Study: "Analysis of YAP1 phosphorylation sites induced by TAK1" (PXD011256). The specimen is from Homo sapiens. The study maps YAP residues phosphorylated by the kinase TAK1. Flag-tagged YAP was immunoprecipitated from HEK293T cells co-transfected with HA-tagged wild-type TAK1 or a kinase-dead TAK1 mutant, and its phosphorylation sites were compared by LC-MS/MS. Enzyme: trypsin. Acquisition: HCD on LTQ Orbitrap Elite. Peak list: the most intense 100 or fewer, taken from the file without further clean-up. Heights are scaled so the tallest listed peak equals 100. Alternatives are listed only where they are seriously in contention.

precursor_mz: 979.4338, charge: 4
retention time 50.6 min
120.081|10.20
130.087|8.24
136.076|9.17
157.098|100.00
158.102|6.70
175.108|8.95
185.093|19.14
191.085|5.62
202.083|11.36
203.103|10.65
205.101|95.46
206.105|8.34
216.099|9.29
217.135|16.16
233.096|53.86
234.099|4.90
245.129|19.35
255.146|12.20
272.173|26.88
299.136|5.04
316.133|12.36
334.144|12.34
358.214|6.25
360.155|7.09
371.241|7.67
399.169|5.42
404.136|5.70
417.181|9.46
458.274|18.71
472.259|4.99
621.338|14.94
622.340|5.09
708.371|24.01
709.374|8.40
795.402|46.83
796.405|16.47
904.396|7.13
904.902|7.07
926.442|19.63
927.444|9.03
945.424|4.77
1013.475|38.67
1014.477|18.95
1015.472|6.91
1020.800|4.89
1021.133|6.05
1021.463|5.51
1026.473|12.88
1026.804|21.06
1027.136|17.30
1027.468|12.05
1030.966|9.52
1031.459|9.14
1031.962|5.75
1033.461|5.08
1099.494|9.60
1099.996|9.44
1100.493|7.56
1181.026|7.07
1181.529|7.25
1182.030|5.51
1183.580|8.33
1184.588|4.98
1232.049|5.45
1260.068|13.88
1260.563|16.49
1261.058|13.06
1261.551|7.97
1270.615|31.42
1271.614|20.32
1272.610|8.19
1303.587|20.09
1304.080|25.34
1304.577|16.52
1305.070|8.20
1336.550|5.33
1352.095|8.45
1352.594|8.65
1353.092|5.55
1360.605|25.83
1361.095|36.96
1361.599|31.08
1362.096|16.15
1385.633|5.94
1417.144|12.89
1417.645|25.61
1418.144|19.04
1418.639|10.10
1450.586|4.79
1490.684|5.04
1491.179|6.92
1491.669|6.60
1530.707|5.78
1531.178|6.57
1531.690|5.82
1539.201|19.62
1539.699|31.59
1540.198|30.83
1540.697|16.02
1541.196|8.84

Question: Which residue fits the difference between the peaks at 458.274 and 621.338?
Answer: Peak-to-peak difference 163.064; matches tyrosine (Y), residue mass 163.063.

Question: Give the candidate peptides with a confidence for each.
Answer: TMTTNSSDPFLNSGTYHSRDESTDSGLSMSSYSVPR
Match probability: 99%
Could also be: n/a

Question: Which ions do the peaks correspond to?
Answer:
- 205.101: a2
- 233.096: b2
- 795.402: y7
- 1013.475: y9
- 1361.095: y25++ isotope
- 1539.699: y28++ isotope
- 1270.615: y12
- 1361.599: y25++ 2nd isotope
- 1540.198: y28++ 2nd isotope
- 272.173: y2
- 1360.605: y25++
- 1417.645: y26++ isotope
- 1304.080: y24++ isotope
- 708.371: y6
- 1026.804: y28+++ isotope
- 1271.614: y12 isotope
- 1303.587: y24++
- 926.442: y8
- 1539.201: y28++
- 245.129: PF internal
- 185.093: TT-H2O internal
- 1418.144: y26++ 2nd isotope
- 1014.477: y9 isotope
- 458.274: y4
- 1027.136: y28+++ 2nd isotope
- 1304.577: y24++ 2nd isotope
- 1260.563: y23++ isotope
- 796.405: y7 isotope
- 217.135: PF-CO internal
- 1362.096: y25++ 3rd isotope
- 1540.697: y28++ 3rd isotope
- 621.338: y5
- 1260.068: y23++
- 1261.058: y23++ 2nd isotope
- 1417.144: y26++
- 1026.473: y28+++
- 316.133: b3-H2O
- 334.144: b3
- 255.146: y2-NH3
- 1027.468: y28+++ 3rd isotope
- 202.083: NS internal
- 203.103: TT internal
- 120.081: immonium F
- 1418.639: y26++ 3rd isotope
- 1099.494: y20++
- 1030.966: y19++
- 417.181: b4-H2O
- 1099.996: y20++ isotope
- 216.099: TN internal
- 136.076: immonium Y
- 1031.459: y19++ isotope
- 927.444: y8 isotope
- 175.108: TT-CO internal
- 1352.594: y25-NH3++ isotope
- 1352.095: y25-NH3++
- 709.374: y6 isotope
- 206.105: a2 isotope
- 1183.580: y11
- 1305.070: y24++ 3rd isotope
- 1272.610: y12 2nd isotope
- 1261.551: y23++ 3rd isotope
- 371.241: y3
- 1100.493: y20++ 2nd isotope
- 1181.529: y21++ isotope
- 360.155: DPF internal
- 1181.026: y21++
- 1491.179: y27++ isotope
- 1015.472: y9 2nd isotope
- 1491.669: y27++ 2nd isotope
- 358.214: PFL internal
- 1385.633: y13
- 1031.962: y19++ 2nd isotope
- 1353.092: y25-NH3++ 2nd isotope
- 1182.030: y21++ 2nd isotope
- 622.340: y5 isotope
- 1490.684: y27++
- 472.259: PFLN internal
- 1184.588: y11 isotope
- 234.099: b2 isotope

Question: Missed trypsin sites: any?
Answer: Missed cleavage count: 1; located after R19.

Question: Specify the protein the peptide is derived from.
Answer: Transcriptional coactivator YAP1 (YAP1, P46937), residues 376 to 411.